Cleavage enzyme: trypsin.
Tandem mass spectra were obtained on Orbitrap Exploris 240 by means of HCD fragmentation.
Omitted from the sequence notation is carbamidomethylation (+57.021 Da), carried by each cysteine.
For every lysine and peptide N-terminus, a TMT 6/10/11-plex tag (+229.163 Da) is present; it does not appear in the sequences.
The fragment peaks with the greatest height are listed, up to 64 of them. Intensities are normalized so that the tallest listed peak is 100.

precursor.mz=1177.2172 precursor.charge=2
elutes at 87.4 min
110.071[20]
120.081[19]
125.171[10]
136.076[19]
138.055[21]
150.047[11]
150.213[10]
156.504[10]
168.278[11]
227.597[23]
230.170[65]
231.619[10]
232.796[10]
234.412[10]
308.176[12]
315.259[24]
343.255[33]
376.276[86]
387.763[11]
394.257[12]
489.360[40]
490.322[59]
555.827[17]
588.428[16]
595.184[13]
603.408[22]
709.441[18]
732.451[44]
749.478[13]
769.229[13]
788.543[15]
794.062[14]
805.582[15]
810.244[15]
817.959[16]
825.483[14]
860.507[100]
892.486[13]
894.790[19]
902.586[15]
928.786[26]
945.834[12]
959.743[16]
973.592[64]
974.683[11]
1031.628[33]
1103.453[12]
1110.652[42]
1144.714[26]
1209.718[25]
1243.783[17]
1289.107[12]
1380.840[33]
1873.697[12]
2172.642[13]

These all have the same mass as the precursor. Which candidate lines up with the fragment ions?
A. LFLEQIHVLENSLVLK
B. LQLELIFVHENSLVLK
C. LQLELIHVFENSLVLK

LFLEQIHVLENSLVLK (A).

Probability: 99%
Explained peaks: imm H at 110.071, imm F at 120.081, tag ion at 230.170, a1 at 315.259, b1 at 343.255, y1 at 376.276, y2 at 489.360, b2 at 490.322, y3 at 588.428, b3 at 603.408, b4 at 732.451, y5 at 788.543, b12-H2O++ at 817.959, b5 at 860.507, y6 at 902.586, b6 at 973.592, y7 at 1031.628, b7 at 1110.652, y8 at 1144.714, b8 at 1209.718, y9 at 1243.783, y10 at 1380.840